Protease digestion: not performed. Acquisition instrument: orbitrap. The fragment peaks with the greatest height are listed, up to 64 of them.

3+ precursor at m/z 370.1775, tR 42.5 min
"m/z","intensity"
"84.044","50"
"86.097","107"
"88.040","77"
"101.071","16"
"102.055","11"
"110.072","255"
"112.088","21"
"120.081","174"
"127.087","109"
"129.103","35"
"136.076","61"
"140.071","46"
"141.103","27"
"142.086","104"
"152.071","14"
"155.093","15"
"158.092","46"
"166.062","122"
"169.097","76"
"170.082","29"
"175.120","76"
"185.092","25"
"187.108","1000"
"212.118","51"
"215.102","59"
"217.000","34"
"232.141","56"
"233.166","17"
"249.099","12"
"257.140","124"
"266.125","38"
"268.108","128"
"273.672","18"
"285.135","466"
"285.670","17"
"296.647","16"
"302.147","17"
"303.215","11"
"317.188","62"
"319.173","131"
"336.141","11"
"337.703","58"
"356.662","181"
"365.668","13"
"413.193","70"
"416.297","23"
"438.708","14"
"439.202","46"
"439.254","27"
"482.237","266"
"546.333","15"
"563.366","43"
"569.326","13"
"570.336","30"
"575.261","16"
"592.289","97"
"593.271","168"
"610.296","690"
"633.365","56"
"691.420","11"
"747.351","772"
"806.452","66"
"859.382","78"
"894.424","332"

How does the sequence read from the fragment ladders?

The neutral mass is 1107.511 Da for the 3+ precursor at m/z 370.1775.

y ladder, starting at 19.018 for water plus a proton, read from the C-terminus:
y1 175.120: +156.102 = R
y2 232.141: +57.021 = G
y3 319.173: +87.032 = S
y4 482.237: +163.064 = Y
y5 610.296: +128.059 = Q
y6 747.351: +137.055 = H
y7 894.424: +147.073 = F
From the last y ion to the whole peptide (MH+): 214.09 = a gap that could be D + V

From these steps alone: <214.09>FHQYSGR.

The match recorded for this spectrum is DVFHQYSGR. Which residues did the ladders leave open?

- DV: calculated 214.095, observed 214.09
Peptide mass: 1107.510 Da (calculated).

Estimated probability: 0.99
Fragment assignments: 175.12 y1 | 232.14 y2 | 319.17 y3 | 482.24 y4 | 610.30 y5 | 747.35 y6 | 894.42 y7 | 215.10 b2 | 158.09 y1-17 | 302.15 y3-17 | 592.29 y5-18 | 593.27 y5-17 | 296.65 y5-18^2+ | 365.67 y6-17^2+ | 438.71 y7-18^2+ | 859.38 b7-18 | 88.04 a1 | 187.11 a2 | 257.14 internal FH-28 | 266.13 internal HQ | 285.14 internal FH | 413.19 internal FHQ | 84.04 immonium Q-17 | 101.07 immonium Q | 110.07 immonium H | 112.09 immonium R-17 | 120.08 immonium F | 136.08 immonium Y